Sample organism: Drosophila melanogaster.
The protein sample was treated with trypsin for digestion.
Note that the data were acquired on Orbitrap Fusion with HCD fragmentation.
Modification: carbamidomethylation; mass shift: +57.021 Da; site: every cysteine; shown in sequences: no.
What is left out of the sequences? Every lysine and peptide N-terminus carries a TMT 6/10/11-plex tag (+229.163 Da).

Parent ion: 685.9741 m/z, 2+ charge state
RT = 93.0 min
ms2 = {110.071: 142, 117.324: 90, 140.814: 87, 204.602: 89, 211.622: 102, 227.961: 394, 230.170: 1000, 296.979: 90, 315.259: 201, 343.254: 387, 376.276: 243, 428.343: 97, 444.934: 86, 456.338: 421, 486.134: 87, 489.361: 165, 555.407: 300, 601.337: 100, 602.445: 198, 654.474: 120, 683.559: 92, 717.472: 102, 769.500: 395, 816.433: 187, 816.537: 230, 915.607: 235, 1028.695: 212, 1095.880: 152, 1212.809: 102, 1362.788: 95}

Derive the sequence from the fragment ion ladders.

The precursor, m/z 685.9741 with charge state 2+, has neutral mass 1369.934 Da.

y series, read from the C-terminus, starting from water plus a proton (19.018):
y1 376.276: +357.258 = K(+229.16)
y2 489.361: +113.085 = L/I
y3 602.445: +113.084 = L/I
y4 717.472: +115.027 = D
y5 816.537: +99.065 = V
y6 915.607: +99.070 = V
y7 1028.695: +113.088 = L/I
From the end of the y ladder to the whole peptide (MH+): 342.25 = L/I with the terminal +229.16

From the N-terminus, the b series, with one proton (1.007) as its origin:
b1 343.254: +342.247 = L/I with the terminal +229.16
b2 456.338: +113.084 = L/I
b3 555.407: +99.069 = V
b4 654.474: +99.067 = V
b5 769.500: +115.026 = D
Remainder from the last b ion to MH+ minus water: 583.43 = a stretch that the mass alone does not identify

Spectrum assigned to ILVVDLLK (calc. 1369.931 Da). The mass differences alone cannot distinguish L from I.

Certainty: near certain, 99%
Peak identities: cleaved tag at 230.17, a1+ at 315.26, b1+ at 343.25, y1+ at 376.28, a2+ at 428.34, b2+ at 456.34, y2+ at 489.36, b3+ at 555.41, y3+ at 602.45, b4+ at 654.47, y4+ at 717.47, b5+ at 769.50, y5+ at 816.54, y6+ at 915.61, y7+ at 1028.70